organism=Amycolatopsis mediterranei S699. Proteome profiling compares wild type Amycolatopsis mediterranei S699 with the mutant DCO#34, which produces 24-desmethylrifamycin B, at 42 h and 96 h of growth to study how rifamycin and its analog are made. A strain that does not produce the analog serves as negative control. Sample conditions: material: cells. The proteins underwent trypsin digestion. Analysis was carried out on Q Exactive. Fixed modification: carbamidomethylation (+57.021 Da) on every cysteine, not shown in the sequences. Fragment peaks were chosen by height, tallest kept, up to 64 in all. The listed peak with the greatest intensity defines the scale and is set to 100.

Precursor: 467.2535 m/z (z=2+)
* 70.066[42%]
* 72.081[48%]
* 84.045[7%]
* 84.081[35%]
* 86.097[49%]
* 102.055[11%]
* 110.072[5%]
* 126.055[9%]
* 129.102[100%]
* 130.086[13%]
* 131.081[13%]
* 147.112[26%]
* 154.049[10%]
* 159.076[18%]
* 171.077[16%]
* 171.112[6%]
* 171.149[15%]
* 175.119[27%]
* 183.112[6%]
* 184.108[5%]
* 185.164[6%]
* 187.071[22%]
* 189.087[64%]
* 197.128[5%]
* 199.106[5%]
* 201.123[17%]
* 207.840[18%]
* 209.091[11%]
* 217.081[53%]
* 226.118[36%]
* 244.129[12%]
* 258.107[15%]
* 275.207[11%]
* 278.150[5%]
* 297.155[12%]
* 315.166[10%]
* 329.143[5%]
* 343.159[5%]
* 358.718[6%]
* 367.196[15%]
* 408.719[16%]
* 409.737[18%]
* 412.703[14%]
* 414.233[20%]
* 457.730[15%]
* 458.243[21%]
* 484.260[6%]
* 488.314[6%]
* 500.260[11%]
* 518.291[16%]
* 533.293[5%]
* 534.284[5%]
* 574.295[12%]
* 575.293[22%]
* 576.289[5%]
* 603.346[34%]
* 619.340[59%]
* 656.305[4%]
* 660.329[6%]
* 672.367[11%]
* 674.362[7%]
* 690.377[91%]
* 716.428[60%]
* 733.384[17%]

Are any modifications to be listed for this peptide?
The answer is no.

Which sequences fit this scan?
DKATTLER
Conf.: 99%

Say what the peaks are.
84.045 [E-H2O immonium] | 84.081 [K-NH3 immonium] | 86.097 [L/I immonium] | 102.055 [E immonium] | 175.119 [y1] | 226.118 [b2-H2O] | 244.129 [b2] | 297.155 [b3-H2O] | 315.166 [b3] | 409.737 [y7++] | 458.243 [precursor-H2O++] | 518.291 [y4] | 619.340 [y5] | 672.367 [y6-H2O] | 690.377 [y6]

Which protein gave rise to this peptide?
Cell wall synthesis protein Wag31 (RAM_15050, A0A9R0NVQ0), residues 191 to 198.

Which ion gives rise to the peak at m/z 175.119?
m/z 175.119 is labelled y1, which refers to the last residue (R), charge 1+.

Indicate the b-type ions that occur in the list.
b2 and b3.